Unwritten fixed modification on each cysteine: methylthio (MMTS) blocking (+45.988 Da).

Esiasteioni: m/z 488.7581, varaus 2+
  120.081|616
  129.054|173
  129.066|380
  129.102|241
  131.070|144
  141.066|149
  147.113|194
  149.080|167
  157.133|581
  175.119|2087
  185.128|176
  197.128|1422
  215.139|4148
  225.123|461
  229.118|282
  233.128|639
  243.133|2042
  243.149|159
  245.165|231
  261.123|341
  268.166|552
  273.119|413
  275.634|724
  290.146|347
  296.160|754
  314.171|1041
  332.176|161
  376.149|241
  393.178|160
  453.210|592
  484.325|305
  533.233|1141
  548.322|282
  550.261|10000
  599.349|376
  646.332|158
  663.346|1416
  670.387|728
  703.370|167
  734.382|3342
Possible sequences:
1. ELAIPYDR (prob. 99%)
Precursor error: -0.9 ppm; Intensity explained: 82%; Cleavages seen: 6 of 7; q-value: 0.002; Order not shown by the fragments: E1-L2
What each peak is:
550.261 y4
215.139 a2
734.382 y6
175.119 y1
243.133 b2
663.346 y5
533.233 y4-NH3
314.171 b3
296.160 b3-H2O
275.634 y4++
233.128 internal PY-CO
453.210 y3
157.133 internal LA-CO
225.123 b2-H2O
273.119 y2-NH3
290.146 y2
261.123 internal PY
376.149 internal PYD
185.128 internal LA
332.176 y5++

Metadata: Organism: Marchantia polymorpha. Proteolytic enzyme: trypsin. Acquired on Orbitrap Exploris 480 with HCD.